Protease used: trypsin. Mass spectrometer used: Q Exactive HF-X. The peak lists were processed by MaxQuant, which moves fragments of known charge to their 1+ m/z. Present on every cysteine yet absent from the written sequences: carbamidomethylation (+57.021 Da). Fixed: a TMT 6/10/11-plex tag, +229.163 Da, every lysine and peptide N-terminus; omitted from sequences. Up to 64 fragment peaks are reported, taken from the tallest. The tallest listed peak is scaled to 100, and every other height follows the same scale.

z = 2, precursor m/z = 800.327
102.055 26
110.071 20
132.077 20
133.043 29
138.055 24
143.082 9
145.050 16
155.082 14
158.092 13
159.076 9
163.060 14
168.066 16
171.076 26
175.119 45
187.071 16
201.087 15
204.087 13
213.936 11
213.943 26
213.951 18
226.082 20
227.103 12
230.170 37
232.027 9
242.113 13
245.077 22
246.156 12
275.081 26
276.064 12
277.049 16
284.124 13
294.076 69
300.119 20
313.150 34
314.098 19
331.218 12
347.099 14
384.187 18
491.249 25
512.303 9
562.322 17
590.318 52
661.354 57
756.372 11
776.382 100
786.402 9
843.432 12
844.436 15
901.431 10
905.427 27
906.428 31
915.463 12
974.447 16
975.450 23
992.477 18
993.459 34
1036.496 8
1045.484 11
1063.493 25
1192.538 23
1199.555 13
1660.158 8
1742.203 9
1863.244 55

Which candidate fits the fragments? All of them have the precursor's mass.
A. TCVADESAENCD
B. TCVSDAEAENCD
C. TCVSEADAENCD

(A)

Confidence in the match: 0.99
Annotation: b5 = 776.382 | y2 = 294.076 | b4 = 661.354 | b3 = 590.318 | tag ion = 230.170 | b6 isotope = 906.428 | C(cam) immonium = 133.043 | b6 = 905.427 | E immonium = 102.055 | b8 = 1063.493 | b2 = 491.249 | b9 = 1192.538 | a3 = 562.322 | b7-H2O = 974.447 | y2-H2O = 276.064 | b1 = 331.218 | b8-H2O = 1045.484